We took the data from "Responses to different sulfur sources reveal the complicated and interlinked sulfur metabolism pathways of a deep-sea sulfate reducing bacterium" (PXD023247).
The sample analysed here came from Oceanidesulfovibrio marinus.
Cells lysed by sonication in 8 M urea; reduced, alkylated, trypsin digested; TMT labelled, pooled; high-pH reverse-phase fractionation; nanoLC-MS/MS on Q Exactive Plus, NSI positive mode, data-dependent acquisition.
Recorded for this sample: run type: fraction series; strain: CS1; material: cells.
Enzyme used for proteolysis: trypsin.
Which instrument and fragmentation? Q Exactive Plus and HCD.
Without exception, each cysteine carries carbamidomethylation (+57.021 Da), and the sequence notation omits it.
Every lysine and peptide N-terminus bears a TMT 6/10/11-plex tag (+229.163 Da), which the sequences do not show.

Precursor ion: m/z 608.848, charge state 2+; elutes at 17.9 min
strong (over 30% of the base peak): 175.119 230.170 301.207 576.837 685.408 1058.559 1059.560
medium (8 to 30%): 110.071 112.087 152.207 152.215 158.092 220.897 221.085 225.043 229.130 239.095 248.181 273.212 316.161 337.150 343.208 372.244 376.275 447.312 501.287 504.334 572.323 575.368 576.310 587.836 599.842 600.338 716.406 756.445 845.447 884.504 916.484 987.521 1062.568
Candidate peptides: {"AAEALAQSAR": "99%"}
Modified residues: only the fixed ones; Explained intensity: 54%; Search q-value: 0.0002; Order taken from the database: S8-A9
Matched peaks:
175.119  y_1+
716.406  y_7+
845.447  y_8+
916.484  y_9+
301.207  b_1+
372.244  b_2+
501.287  b_3+
572.323  b_4+
685.408  b_5+
756.445  b_6+
884.504  b_7+
158.092  y_1-NH3+
229.130  y_2-NH3+
316.161  y_3-NH3+
273.212  a_1+
599.842  prec-H2O++
600.338  prec-NH3++
112.087  immonium R-NH3
230.170  tag ion